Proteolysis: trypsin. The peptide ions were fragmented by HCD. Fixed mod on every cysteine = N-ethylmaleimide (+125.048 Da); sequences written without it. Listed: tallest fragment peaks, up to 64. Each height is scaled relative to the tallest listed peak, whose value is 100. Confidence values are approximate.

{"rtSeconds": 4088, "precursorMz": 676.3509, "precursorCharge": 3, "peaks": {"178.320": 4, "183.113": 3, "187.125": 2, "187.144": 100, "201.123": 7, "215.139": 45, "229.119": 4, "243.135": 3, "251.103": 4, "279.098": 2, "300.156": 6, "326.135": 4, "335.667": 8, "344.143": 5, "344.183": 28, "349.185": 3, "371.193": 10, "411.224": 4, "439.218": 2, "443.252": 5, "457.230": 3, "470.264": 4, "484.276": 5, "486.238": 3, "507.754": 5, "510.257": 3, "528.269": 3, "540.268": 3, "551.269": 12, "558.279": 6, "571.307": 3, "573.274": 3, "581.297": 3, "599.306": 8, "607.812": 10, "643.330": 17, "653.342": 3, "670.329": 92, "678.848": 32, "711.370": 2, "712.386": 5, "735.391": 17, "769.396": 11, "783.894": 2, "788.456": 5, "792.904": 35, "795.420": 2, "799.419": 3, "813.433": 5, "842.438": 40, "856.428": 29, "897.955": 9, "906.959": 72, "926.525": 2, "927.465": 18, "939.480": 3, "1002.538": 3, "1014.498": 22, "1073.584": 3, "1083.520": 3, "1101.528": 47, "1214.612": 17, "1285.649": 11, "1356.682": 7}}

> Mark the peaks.
349.185: y3 +SSR, 486.238: y4 +H, 573.274: y5 +S, 670.329: y6 +P, 335.667: y6++, 769.396: y7 +V, 856.428: y8 +S, 927.465: y9 +A, 1014.498: y10 +S, 507.754: y10++, 1101.528: y11 +S, 551.269: y11++, 1214.612: y12 +L, 607.812: y12++, 1285.649: y13 +A, 643.330: y13++, 1356.682: y14 +A, 678.848: y14++, 735.391: y15++ +I, 792.904: y16++ +D, 842.438: y17++ +V, 906.959: y18++ +E, 215.139: b2 +TL, 344.183: b3 +E, 443.252: b4 +V, 558.279: b5 +D, 813.433: b8 +IAA, 926.525: b9 +L, 1083.520: y11-H2O, 783.894: y16-H2O++, 897.955: y18-H2O++, 540.268: b5-H2O, 795.420: b8-H2O, 187.144: a2, 183.113: int(LS-H2O), 201.123: int(LS), 229.119: int(EV), 243.135: int(LE), 300.156: int(DIA), 326.135: int(EVD-H2O), 344.143: int(EVD), 371.193: int(DIAA), 457.230: int(LEVD)

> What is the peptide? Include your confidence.
TLEVDIAALSSASVPSHSSR
Confidence: 0.99

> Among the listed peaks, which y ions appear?
y3, y4, y5, y6, y7, y8, y9, y10, y11, y12, y13, y14, y15, y16, y17 and y18.

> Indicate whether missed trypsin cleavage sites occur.
It has none.